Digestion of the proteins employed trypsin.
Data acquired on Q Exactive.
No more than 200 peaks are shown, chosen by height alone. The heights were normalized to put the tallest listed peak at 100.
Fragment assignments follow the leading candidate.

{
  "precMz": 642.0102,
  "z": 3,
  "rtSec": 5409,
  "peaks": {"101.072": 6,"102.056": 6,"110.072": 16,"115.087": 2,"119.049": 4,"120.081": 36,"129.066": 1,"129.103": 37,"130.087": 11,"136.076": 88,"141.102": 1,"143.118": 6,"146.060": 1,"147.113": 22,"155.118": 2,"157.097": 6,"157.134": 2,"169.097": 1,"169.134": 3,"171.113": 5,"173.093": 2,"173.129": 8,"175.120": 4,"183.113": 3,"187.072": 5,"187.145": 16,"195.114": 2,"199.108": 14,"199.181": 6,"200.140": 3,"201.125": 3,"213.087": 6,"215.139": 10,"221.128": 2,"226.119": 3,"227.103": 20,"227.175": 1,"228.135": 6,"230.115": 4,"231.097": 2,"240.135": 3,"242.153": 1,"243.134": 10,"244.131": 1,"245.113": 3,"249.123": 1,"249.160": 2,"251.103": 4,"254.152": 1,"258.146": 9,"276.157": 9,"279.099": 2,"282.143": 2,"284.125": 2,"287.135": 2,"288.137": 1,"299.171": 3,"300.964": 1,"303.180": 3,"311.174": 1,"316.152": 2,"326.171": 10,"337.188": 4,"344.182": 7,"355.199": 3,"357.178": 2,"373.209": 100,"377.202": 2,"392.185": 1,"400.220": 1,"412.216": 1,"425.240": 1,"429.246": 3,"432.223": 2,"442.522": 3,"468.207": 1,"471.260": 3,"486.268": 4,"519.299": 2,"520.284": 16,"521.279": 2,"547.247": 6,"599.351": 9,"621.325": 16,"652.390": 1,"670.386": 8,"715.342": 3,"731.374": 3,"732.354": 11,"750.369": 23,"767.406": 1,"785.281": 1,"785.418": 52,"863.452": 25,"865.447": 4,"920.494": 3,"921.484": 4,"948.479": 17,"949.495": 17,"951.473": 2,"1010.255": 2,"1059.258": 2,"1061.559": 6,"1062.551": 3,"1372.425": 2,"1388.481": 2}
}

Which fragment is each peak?
- 147.113: y1
- 276.157: y2
- 373.209: y3
- 621.325: y5
- 750.369: y6
- 863.452: y7
- 200.140: b2
- 429.246: b4
- 486.268: b5
- 599.351: b6
- 670.386: b7
- 785.418: b8
- 948.479: b9
- 1061.559: b10
- 129.103: y1-18
- 130.087: y1-17
- 258.146: y2-18
- 355.199: y3-18
- 732.354: y6-18
- 183.113: b2-17
- 412.216: b4-17
- 767.406: b8-18
- 143.118: internal GL-28
- 171.113: internal GL
- 173.093: internal AT
- 187.072: internal AD
- 199.108: internal PE-28
- 199.181: internal II-28
- 213.087: internal ET-18
- 215.139: internal IE-28
- 221.128: internal TF-28
- 227.103: internal PE
- 227.175: internal II
- 230.115: internal TQ
- 231.097: internal ET
- 242.153: internal GLA
- 243.134: internal IE
- 249.123: internal TF
- 251.103: internal DY-28
- 279.099: internal DY
- 287.135: internal TQG
- 299.171: internal QGL
- 326.171: internal IET-18
- 344.182: internal IET
- 357.178: internal GLAD
- 392.185: internal DYI
- 400.220: internal TQGL
- 101.072: Q immonium
- 102.056: E immonium
- 120.081: F immonium
- 136.076: Y immonium
- 288.137: internal TQG isotope

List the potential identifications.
{"KATQGLADYIIETFPEK": "high"}

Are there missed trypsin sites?
No cut occurred after K1, so the count is 1.